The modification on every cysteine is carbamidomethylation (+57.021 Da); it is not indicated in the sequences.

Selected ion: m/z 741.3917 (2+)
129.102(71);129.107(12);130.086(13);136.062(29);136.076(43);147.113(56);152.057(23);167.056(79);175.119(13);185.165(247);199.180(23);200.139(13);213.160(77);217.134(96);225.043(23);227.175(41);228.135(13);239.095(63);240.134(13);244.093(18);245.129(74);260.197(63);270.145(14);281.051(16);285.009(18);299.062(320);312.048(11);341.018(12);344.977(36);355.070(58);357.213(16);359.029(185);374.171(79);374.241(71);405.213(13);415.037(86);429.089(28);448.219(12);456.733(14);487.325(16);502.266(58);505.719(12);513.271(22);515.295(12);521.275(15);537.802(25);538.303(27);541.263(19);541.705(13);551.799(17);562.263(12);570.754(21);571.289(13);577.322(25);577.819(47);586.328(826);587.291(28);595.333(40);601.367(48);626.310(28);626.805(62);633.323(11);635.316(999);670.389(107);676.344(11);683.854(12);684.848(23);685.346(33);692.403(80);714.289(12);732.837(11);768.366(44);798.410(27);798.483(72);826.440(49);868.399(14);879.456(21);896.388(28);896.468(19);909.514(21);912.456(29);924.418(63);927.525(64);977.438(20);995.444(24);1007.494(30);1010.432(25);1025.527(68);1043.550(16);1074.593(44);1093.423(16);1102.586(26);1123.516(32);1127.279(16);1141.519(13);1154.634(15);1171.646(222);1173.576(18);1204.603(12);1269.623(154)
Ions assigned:
| m/z | ion |
|---|---|
| 147.113 | y1 |
| 260.197 | y2 |
| 374.241 | y3 |
| 487.325 | y4 |
| 601.367 | y5 |
| 768.366 | y6 |
| 896.468 | y7 |
| 1269.623 | y10 |
| 635.316 | y10++ |
| 684.848 | y11++ |
| 213.160 | b2 |
| 586.328 | b5 |
| 129.102 | y1-H2O |
| 130.086 | y1-NH3 |
| 357.213 | y3-NH3 |
| 670.389 | y6-H3PO4 |
| 798.483 | y7-H3PO4 |
| 927.525 | y8-H3PO4 |
| 1007.494 | y8-H2O |
| 1074.593 | y9-H3PO4 |
| 537.802 | y9-H3PO4++ |
| 1171.646 | y10-H3PO4 |
| 626.310 | y10-H2O++ |
| 626.805 | y10-NH3++ |
| 676.344 | y11-NH3++ |
| 185.165 | a2 |
| 692.403 | parent-H3PO4++ |
| 200.139 | internal NI-CO |
| 217.134 | internal PF-CO |
| 228.135 | internal NI |
| 245.129 | internal PF |
| 374.171 | internal PFE |
| 405.213 | internal FEK |
| 502.266 | internal PFEK |
| 538.303 | y9-H3PO4++ isotope |
| 685.346 | y11++ isotope |
Peptide call: LVPFEKS[+79.9663]NINLK (near certain)
PTMs: phosphorylation on S7
Formula: C65H109N16O21P
Calculated monoisotopic mass: 1480.7691 Da
Backbone bonds with an ion: 9 of 11
Residues whose order the peaks leave open: P3-E5

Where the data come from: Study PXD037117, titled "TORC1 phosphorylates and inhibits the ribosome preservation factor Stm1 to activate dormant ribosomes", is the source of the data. Organisms in this study: Saccharomyces cerevisiae and Homo sapiens. The instrument in this experiment was Orbitrap Fusion Lumos.